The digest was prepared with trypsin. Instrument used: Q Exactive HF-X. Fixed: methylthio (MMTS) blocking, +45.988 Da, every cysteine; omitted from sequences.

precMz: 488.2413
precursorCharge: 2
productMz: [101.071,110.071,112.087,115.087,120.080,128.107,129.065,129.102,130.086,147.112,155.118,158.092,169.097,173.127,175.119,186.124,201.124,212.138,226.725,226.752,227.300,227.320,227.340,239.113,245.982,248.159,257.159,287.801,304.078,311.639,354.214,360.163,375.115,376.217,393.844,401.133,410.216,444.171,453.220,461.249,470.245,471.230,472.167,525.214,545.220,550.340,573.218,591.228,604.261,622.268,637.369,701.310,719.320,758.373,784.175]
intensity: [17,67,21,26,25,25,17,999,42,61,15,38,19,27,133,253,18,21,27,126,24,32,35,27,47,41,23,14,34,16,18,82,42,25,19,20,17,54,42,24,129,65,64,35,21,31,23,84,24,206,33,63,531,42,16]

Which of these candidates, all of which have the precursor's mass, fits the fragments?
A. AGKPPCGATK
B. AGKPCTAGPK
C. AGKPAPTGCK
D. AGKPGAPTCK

Result: A, AGKPPCGATK. The matched b and y ions number 11 for A, 9 for B, 8 for C and 8 for D.

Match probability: 0.99
Fragment assignments:
129.102,y(1)-H2O
719.320,y(7)
622.268,y(6)
360.163,y(7)²⁺
472.167,int. PPCGA
701.310,y(7)-H2O
147.112,y(1)
375.115,int. PCGA
130.086,y(1)-NH3
248.159,y(2)
525.214,y(5)
304.078,int. PCG
376.217,y(4)
604.261,y(6)-H2O
573.218,int. PPCGAT
257.159,b(3)
401.133,int. PPCG
354.214,b(4)
129.065,b(2)
101.071,a(2)
311.639,y(6)²⁺